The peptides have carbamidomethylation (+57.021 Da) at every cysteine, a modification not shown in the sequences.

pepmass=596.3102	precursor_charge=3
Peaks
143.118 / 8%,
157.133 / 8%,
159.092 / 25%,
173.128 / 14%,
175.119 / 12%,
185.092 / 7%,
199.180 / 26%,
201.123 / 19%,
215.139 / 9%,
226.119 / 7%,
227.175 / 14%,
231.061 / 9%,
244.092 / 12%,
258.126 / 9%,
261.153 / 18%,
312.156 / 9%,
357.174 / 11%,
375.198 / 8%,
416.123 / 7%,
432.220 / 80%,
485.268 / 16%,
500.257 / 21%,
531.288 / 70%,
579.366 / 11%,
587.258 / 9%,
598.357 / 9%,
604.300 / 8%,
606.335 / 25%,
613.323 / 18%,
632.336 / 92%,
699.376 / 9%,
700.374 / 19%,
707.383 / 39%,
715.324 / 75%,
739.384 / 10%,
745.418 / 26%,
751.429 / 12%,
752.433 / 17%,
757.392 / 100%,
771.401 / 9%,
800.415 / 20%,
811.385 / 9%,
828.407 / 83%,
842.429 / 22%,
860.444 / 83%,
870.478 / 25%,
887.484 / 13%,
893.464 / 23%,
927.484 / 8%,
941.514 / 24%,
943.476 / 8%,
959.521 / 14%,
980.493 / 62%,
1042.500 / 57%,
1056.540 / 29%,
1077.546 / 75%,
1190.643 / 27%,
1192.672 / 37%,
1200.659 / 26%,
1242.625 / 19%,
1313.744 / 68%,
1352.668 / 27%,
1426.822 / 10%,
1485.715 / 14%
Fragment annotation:
632.336	y6
860.444	y8
828.407	b7
432.220	y4
715.324	b6
531.288	y5
1042.500	b9
1200.659	y11
745.418	y7
941.514	y9-H2O
842.429	y8-H2O
800.415	a7
201.123	int TV
261.153	y2
485.268	int LKDQ
173.128	int TV-CO
959.521	y9
244.092	int DQ
357.174	int DQI
231.061	b2
811.385	b7-NH3
215.139	int LT
927.484	b8
375.198	y3
Best candidate: DDLKDQIVDLTVGNNK [0.99]
Modifications: none
Theoretical neutral mass: 1785.9109 Da
Explained intensity: 48%
Backbone bonds with an ion: 11 of 15
From protein: Keratin, type I cytoskeletal 9 (KRT9, P35527)
Species: Homo sapiens
Measured neutral mass: 1785.909 Da
Cleavage: one end was not made by the enzyme

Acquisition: Source organism: Homo sapiens. Recorded for this sample: material: kidney glomeruli (laser-microdissected, FFPE biopsy); clinical group: membranous nephropathy. Digestion: trypsin. Instrument of acquisition: Q Exactive.